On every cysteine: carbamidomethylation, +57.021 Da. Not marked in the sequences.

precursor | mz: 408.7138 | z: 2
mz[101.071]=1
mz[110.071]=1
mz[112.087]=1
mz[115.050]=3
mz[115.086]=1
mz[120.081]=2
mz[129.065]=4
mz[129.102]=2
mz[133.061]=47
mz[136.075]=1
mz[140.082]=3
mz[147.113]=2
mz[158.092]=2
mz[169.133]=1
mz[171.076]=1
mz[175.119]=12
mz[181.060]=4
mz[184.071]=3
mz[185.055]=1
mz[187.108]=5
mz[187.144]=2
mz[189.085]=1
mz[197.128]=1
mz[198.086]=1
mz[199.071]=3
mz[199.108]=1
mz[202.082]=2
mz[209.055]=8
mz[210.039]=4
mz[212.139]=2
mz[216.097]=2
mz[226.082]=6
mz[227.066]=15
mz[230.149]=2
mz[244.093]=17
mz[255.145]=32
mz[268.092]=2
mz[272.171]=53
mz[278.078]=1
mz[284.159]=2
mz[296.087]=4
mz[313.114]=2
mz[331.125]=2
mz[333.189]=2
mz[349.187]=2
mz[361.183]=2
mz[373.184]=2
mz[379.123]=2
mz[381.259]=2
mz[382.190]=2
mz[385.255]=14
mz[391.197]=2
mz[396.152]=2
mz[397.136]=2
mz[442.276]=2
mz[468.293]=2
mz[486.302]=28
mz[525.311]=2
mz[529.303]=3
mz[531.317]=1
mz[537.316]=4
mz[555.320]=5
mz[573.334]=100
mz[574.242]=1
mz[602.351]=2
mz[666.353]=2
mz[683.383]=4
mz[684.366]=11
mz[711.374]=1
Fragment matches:
* 175.119 = y1 +R
* 272.171 = y2 +P
* 385.255 = y3 +I
* 486.302 = y4 +T
* 573.334 = y5 +S
* 244.093 = b2 +DQ
* 331.125 = b3 +S
* 158.092 = y1-NH3
* 255.145 = y2-NH3
* 468.293 = y4-H2O
* 555.320 = y5-H2O
* 683.383 = y6-H2O
* 684.366 = y6-NH3
* 226.082 = b2-H2O
* 227.066 = b2-NH3
* 313.114 = b3-H2O
* 216.097 = a2
* 171.076 = internal ST-H2O
* 189.085 = internal ST
* 101.071 = immonium Q
* 112.087 = immonium R-NH3
Top candidate: DQSTIPR [0.98]
Modified residues: none; Monoisotopic mass: 815.4137 Da; Error: -0.8 ppm; Matched intensity: 67%; Bonds covered: 5 of 6; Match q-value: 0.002; Measured neutral mass: 815.413 Da; Residues whose order the peaks leave open: D1-Q2

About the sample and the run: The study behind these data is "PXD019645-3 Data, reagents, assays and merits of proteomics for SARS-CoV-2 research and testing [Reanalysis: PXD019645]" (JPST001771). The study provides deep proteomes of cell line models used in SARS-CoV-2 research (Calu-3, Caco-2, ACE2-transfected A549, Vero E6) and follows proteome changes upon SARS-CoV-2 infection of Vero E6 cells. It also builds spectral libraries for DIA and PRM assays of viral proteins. Experimental condition: material: cells. enzyme=trypsin. Instrument used: Orbitrap Fusion Lumos.